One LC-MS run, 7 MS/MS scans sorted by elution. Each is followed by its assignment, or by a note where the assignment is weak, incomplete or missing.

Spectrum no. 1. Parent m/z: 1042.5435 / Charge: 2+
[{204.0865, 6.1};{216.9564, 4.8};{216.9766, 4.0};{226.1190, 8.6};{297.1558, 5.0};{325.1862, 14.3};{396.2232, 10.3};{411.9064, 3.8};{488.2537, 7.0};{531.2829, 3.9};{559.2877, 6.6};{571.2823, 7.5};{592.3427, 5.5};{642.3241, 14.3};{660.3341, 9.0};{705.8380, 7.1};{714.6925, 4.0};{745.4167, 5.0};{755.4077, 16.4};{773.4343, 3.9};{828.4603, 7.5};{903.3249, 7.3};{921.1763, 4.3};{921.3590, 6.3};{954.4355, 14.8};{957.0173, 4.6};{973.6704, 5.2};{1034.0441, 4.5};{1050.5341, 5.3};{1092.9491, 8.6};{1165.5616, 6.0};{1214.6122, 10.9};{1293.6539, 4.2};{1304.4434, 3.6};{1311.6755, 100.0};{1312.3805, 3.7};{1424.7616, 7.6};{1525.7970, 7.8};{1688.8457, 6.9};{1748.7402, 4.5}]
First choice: APQVYTIPPPKEQMAK[+43.0058]DK (very weak); APQVYTIPPPK[+43.0058]EQMAKDK (very weak)
Measured neutral mass: 2083.072 Da
Peak identities for the leading candidate:
1214.6122 y10
1311.6755 y11
1424.7616 y12
1525.7970 y13
1688.8457 y14
297.1558 b3
396.2232 b4
559.2877 b5
660.3341 b6
773.4343 b7
1293.6539 y11-H2O
642.3241 b6-H2O
755.4077 b7-H2O
1034.0441 precursor-NH3^2
226.1190 int PQ
325.1862 int PQV
488.2537 int PQVY

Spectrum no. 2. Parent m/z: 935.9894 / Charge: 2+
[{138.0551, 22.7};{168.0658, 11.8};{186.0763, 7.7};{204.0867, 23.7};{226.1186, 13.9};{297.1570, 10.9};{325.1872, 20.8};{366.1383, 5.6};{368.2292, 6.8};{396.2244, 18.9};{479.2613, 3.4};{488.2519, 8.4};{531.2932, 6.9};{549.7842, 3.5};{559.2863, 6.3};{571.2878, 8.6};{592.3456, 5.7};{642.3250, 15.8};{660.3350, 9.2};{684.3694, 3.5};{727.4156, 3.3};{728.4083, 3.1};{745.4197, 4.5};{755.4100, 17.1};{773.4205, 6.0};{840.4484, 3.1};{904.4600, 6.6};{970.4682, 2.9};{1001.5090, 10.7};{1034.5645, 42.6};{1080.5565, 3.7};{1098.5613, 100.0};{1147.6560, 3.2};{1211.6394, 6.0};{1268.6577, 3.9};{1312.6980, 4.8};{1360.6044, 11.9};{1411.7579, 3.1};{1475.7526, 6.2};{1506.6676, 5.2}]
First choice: APQVYTIPPPKE[+57.0215]QM[+15.9949]AK (very weak); APQVYTIPPPK[+57.0215]EQM[+15.9949]AK (very weak)
Measured neutral mass: 1869.964 Da
Peak identities for the leading candidate:
904.4600 y7
1001.5090 y8
1098.5613 y9
549.7842 y9^2
1211.6394 y10
1312.6980 y11
1475.7526 y12
297.1570 b3
396.2244 b4
559.2863 b5
660.3350 b6
773.4205 b7
1034.5645 y9-CH4SO
1080.5565 y9-H2O
1411.7579 y12-CH4SO
642.3250 b6-H2O
755.4100 b7-H2O
368.2292 a4
531.2932 a5
745.4197 a7
226.1186 int PQ
325.1872 int PQV
488.2519 int PQVY

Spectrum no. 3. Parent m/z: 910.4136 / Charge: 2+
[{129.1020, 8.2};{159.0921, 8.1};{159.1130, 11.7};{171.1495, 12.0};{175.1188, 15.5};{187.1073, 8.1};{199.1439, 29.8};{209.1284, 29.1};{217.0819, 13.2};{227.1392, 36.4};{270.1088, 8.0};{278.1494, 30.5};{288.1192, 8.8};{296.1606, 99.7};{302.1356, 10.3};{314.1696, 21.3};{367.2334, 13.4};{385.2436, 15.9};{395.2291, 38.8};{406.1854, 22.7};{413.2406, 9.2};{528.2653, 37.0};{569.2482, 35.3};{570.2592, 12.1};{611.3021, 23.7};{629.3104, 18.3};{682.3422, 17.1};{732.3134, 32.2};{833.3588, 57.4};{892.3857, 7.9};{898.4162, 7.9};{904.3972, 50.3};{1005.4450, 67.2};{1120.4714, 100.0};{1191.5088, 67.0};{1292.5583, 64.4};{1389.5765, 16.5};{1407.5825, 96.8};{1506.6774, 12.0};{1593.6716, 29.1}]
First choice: [+42.0106]-IASVDTADTATYYC[+57.0215]AR (strong)
Theoretical neutral mass: 1818.8094 Da
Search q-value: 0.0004
Measured neutral mass: 1818.813 Da
Stretches of unproven order: I1-A2, C14-A15
Peak identities:
175.1188 y1
406.1854 y3
569.2482 y4
732.3134 y5
833.3588 y6
904.3972 y7
1005.4450 y8
1120.4714 y9
1191.5088 y10
1292.5583 y11
1407.5825 y12
1593.6716 y14
227.1392 b2
314.1696 b3
413.2406 b4
528.2653 b5
629.3104 b6
1389.5765 y12-H2O
209.1284 b2-H2O
296.1606 b3-H2O
395.2291 b4-H2O
611.3021 b6-H2O
682.3422 b7-H2O
898.4162 b9-H2O
199.1439 a2
385.2436 a4
159.1130 int SV-CO
187.1073 int SV
217.0819 int DT
270.1088 int DTA-H2O
288.1192 int DTA
302.1356 int SVD

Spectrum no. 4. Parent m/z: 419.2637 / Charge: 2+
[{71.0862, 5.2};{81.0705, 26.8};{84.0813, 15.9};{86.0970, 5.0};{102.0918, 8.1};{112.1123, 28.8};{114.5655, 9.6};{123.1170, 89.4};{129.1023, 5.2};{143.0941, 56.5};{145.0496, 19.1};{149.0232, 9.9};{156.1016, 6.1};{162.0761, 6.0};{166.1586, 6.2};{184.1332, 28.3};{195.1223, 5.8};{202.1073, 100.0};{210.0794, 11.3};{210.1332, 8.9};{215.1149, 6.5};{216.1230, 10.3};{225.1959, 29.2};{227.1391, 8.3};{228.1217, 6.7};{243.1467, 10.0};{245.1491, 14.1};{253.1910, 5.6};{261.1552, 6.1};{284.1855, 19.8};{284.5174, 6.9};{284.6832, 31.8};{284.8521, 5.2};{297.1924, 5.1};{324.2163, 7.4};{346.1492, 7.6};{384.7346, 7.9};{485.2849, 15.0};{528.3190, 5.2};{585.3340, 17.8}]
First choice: [+26.0157]-ILGPGLNK (weak)
Measured neutral mass: 836.513 Da
Peak identities:
261.1552 y2
528.3190 y5
585.3340 y6
253.1910 b2
129.1023 y1-H2O
243.1467 y2-H2O
112.1123 a1
225.1959 a2
84.0813 Imm-K-NH3
86.0970 Imm-L/I

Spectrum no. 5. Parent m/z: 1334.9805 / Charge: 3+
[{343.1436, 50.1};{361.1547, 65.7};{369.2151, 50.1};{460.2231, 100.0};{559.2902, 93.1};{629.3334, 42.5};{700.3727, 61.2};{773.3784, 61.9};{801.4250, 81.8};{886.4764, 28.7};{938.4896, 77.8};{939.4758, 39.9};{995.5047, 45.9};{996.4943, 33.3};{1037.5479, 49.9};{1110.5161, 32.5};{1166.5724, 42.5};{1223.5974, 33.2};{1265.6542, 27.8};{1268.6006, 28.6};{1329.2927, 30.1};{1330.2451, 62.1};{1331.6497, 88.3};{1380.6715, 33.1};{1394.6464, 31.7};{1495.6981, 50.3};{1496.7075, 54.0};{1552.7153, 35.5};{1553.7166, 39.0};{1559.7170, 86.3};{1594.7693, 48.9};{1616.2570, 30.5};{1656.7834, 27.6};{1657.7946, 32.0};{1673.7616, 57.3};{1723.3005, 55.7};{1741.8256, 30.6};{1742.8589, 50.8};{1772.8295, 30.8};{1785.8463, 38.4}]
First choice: not identified
Measured neutral mass: 4001.920 Da

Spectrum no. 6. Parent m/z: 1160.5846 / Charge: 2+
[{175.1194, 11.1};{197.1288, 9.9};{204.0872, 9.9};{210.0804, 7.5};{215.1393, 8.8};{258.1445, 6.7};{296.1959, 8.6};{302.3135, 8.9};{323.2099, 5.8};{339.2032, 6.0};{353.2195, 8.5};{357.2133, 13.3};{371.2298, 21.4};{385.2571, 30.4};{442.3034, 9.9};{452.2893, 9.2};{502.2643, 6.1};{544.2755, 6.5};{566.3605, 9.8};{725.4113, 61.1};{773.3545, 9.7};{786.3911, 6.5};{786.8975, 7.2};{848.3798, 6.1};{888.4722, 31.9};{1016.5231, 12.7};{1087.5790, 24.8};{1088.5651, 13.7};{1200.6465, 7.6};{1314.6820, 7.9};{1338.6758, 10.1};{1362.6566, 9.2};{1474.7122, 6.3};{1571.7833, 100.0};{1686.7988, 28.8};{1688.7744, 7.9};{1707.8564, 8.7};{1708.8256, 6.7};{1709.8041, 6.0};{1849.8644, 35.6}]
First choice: ITVGVYDPC[+57.0215]NLAQYPGWPLR as its M+1 isotope (very strong)
Theoretical neutral mass: 2318.1518 Da
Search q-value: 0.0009
Measured neutral mass: 2319.155 Da (M+1 peak)
Stretches of unproven order: I1-T2, V3-G4, P15-W17, P18-L19
Peak identities:
175.1194 y1
385.2571 y3
725.4113 y6
888.4722 y7
1016.5231 y8
1087.5790 y9
1200.6465 y10
1314.6820 y11
1474.7122 y12
1571.7833 y13
786.3911 y13^2
1686.7988 y14
1849.8644 y15
215.1393 b2
371.2298 b4
197.1288 b2-H2O
296.1959 b3-H2O
353.2195 b4-H2O
452.2893 b5-H2O
258.1445 int TVG
357.2133 int TVGV
786.8975 y13^2+i

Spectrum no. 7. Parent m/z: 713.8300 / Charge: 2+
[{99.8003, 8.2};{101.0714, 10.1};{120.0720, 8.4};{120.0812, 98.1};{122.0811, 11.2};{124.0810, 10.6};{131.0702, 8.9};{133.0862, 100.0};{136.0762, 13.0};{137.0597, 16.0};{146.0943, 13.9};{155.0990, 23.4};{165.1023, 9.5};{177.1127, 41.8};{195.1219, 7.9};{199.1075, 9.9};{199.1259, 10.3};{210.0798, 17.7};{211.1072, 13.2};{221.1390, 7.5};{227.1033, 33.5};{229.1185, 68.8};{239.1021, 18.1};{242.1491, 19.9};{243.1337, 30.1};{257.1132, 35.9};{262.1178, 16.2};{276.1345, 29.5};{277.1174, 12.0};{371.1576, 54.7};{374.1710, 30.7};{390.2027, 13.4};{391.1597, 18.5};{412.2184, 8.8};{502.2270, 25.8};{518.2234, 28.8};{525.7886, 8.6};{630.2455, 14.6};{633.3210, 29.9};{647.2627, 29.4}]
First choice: [+42.0106]-DVNFEFPEFQL (strong)
Theoretical neutral mass: 1425.6452 Da
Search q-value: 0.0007
Measured neutral mass: 1425.645 Da
Stretches of unproven order: D1-V2, P7-L11
Peak identities:
633.3210 y5
257.1132 b2
371.1576 b3
518.2234 b4
647.2627 b5
242.1491 y2-H2O
243.1337 y2-NH3
390.2027 y3-NH3
239.1021 b2-H2O
630.2455 b5-NH3
229.1185 a2
199.1075 int PE-CO
227.1033 int PE
262.1178 int NF
276.1345 int FQ
277.1174 int FE
374.1710 int EFP
391.1597 int NFE
502.2270 int PEFQ
101.0714 Imm-Q
120.0812 Imm-F

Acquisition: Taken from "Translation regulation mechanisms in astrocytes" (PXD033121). Biological source: Mus musculus. Astrocyte polyribosome-associated proteins were identified by translating ribosome affinity purification (anti-GFP pull-down) from brains of BacTRAP mice expressing eGFP-tagged ribosomal protein L10a in astrocytes (Aldh1l1 promoter). Wild-type mouse brains processed the same way serve as negative controls; five biological replicates per genotype. Peptides were generated by digestion with trypsin. For these measurements the instrument was Q Exactive HF and fragmentation was done by HCD.